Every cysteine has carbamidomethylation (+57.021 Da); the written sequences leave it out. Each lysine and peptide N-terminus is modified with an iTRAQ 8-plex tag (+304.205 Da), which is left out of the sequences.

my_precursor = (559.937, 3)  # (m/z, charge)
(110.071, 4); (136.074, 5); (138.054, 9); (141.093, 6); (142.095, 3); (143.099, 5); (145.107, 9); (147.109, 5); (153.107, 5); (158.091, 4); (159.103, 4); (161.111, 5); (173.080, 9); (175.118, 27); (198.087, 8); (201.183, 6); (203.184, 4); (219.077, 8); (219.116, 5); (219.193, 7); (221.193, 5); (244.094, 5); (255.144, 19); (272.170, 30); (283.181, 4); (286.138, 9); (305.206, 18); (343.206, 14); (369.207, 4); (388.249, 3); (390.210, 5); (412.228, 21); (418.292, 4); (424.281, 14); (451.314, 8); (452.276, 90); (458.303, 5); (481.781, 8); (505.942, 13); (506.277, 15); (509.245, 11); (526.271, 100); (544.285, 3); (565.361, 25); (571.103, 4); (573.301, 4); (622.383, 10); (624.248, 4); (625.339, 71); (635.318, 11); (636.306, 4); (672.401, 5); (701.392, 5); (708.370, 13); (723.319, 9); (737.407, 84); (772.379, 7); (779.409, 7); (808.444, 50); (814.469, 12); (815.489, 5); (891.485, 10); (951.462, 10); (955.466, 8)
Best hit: FLGDAM[+15.9949]VNS[+79.9663]APR (secure, 99%)
Modified residues: oxidation on M6 and phosphorylation on S9
Formula: C62[13C]7H113N19[15N]O24PS
Monoisotopic mass: 1676.7900 Da
Matched intensity: 70%
Measured neutral mass: 1676.789 Da
Peak labels: y5-H3PO4 = 526.271 | b1 = 452.276 | b4 = 737.407 | y6-H3PO4 = 625.339 | b5 = 808.444 | y2 = 272.170 | y1 = 175.118 | b2 = 565.361 | y4-H3PO4 = 412.228 | y2-NH3 = 255.144 | cleaved tag = 305.206 | y3 = 343.206 | a1 = 424.281 | b6-CH4SO = 891.485 | b3 = 622.383 | internal LGD = 286.138 | y6 = 723.319 | b6 = 955.466 | internal AM[+15.9949] = 219.077 | y7-H3PO4 = 772.379 | internal GDA = 244.094 | y5 = 624.248 | y1-NH3 = 158.091

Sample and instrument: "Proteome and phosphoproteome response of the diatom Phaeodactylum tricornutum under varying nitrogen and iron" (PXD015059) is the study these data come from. Organism of origin: Phaeodactylum tricornutum. The sample: material: cells; fraction: fraction 2. The experiment used LTQ Orbitrap Velos as its mass spectrometer.